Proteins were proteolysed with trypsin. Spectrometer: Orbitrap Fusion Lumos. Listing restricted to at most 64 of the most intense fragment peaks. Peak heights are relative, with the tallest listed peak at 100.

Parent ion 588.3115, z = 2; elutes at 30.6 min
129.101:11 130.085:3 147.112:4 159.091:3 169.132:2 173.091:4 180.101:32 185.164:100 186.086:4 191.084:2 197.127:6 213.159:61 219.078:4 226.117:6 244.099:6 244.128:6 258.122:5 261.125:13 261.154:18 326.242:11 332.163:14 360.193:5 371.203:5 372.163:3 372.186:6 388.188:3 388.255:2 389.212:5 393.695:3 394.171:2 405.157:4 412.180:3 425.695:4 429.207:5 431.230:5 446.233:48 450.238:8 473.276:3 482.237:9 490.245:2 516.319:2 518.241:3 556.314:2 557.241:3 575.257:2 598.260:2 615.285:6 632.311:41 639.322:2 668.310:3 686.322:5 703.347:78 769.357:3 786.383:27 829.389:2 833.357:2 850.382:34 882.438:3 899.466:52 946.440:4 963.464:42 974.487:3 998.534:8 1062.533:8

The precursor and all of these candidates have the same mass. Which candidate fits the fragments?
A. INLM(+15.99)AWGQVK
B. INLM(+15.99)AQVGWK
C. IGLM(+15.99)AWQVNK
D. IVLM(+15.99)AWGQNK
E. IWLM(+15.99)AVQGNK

(D)
The b and y ions that match come to 2 for A, 2 for B, 4 for C, 14 for D and 4 for E.

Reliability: 0.99
Marked peaks:
- a2, 185.164
- y6, 703.347
- b2, 213.159
- y8-CH4SO, 899.466
- y4, 446.233
- y8, 963.464
- y5, 632.311
- y7, 850.382
- y7-CH4SO, 786.383
- y2, 261.154
- int. LM(+15.99)A, 332.163
- int. LM(+15.99), 261.125
- b3, 326.242
- y1-H2O, 129.101
- y8(2+), 482.237
- y8-CH4SO(2+), 450.238
- y9, 1062.533
- y9-CH4SO, 998.534
- y3-NH3, 372.186
- y2-NH3, 244.128
- y5-NH3, 615.285
- int. AW, 258.122
- int. VLM(+15.99)A, 431.230
- y3-H2O, 371.203
- int. VLM(+15.99), 360.193
- y4-NH3, 429.207
- y6-NH3, 686.322
- y3, 389.212
- y1, 147.112
- y7(2+), 425.695
- int. GQ, 186.086
- int. M(+15.99)AW, 405.157
- y8-NH3, 946.440
- int. M(+15.99)A, 219.078
- int. WGQ, 372.163
- immonium W, 159.091
- int. LM(+15.99)AW, 518.241
- y7-CH4SO(2+), 393.695
- b4, 473.276
- y1-NH3, 130.085
- int. M(+15.99)A-CO, 191.084
- parent-CH4SO(2+), 556.314
- y7-NH3, 833.357